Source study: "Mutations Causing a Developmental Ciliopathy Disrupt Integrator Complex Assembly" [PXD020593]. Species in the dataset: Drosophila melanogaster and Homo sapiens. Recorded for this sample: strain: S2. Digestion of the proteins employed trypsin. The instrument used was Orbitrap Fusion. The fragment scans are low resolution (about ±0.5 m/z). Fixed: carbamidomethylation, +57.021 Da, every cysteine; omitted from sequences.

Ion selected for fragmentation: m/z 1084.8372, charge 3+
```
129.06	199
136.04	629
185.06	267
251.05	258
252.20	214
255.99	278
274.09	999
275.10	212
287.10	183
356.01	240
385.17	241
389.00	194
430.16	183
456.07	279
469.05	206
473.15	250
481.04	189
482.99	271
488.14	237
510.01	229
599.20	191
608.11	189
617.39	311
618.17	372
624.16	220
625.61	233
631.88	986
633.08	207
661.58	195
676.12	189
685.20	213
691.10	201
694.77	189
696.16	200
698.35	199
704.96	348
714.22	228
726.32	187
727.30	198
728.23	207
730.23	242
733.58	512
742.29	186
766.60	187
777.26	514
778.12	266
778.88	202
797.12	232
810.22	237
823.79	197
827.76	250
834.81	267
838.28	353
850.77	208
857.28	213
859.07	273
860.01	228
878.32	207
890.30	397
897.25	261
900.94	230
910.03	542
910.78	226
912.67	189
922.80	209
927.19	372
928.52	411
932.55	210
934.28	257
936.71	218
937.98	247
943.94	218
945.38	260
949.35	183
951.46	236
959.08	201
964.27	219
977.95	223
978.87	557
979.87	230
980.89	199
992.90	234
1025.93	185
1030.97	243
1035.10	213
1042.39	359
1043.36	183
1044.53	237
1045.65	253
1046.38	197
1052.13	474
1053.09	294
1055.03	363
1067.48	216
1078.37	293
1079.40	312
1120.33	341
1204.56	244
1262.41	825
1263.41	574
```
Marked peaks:
y2: 274.09
y6: 777.26
y7: 890.30
y9: 1078.37
y11: 1262.41
y11++: 631.88
b2: 251.05
b15++: 823.79
b17++: 910.03
b20++: 1044.53
b17-H2O++: 900.94
b18-H2O++: 951.46
a4: 473.15
y3 or y6++: 389.00
Y immonium: 136.04
y6 isotope: 778.12
y11 isotope: 1263.41
Best hit: YSYSPAPAGHFPEELATTAPSGMLSWDDVR, 99%
PTMs: none; Chemical formula: C146H210N36O47S; Precursor mass error: +0.9 ppm; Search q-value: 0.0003; Order not fixed by the main ion series: Y1-S2, Y3-L15, A16-T17, T18-A19, G22-M23, S25-D28, V29-R30